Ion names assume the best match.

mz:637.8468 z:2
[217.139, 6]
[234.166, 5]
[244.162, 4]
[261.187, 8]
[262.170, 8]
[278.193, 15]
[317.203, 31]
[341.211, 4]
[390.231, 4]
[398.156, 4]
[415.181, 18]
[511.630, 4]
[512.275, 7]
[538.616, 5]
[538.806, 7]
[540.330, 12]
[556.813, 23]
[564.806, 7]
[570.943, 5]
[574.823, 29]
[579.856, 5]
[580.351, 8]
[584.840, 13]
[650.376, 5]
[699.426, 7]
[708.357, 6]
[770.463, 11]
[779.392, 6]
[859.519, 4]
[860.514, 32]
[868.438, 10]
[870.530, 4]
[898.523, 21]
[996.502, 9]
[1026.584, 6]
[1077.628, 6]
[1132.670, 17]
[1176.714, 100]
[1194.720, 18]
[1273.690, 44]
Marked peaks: 860.514 (y8) | 317.203 (b3-H3PO4) | 898.523 (b9-H3PO4) | 415.181 (b3) | 770.463 (b8-H3PO4) | 868.438 (b8) | 996.502 (b9) | 261.187 (y2-H2O) | 262.170 (y2-NH3) | 699.426 (b7-H3PO4) | 1026.584 (b10-H3PO4) | 217.139 (b2-NH3) | 708.357 (b6-H2O) | 779.392 (b7-H2O) | 234.166 (b2) | 650.376 (y6) | 390.231 (y3-NH3) | 398.156 (b3-NH3)
Best match: AR[Label:13C(6)]T[Phospho]PLTAAQQK[Label:2H(4)], probability 99%
Calculated mass: 1273.6789 Da; Share of listed intensity explained: 36%; Cleavages seen: 5 of 10; Protein: Protein capicua homolog (CIC, Q96RK0); Organism: Homo sapiens; Observed mass: 1273.679 Da; Order taken from the database: A1-R2, P4-L5, T6-A8, Q10-K11

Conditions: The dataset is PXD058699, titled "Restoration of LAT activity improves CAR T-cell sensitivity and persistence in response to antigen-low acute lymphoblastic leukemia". The sample originates from Homo sapiens. Proteins were digested with trypsin. Instrument: Q Exactive HF-X. Fragments with a clear isotope pattern were recalculated as singly charged ions.